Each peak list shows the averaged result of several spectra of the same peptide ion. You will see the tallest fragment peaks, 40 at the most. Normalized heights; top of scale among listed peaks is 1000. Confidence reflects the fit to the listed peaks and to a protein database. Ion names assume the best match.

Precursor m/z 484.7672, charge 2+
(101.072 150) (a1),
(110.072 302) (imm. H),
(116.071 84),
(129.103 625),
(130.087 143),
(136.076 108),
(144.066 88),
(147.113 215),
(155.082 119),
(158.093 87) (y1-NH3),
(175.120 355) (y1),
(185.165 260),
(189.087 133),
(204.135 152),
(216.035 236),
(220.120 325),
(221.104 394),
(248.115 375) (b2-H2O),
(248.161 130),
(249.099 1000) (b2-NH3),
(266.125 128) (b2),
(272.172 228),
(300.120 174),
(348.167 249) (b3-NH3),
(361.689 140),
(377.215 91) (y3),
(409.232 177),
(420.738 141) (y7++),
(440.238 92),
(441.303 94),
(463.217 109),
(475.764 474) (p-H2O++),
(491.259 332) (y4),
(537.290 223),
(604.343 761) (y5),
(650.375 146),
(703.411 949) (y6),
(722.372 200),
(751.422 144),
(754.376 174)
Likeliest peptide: QHVLNTTR - 99%
Mods: none; Monoisotopic mass: 967.5199 Da; Species: Escherichia coli; Order not shown by the fragments: none

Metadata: The sample is from Escherichia coli. The fragmentation method was HCD.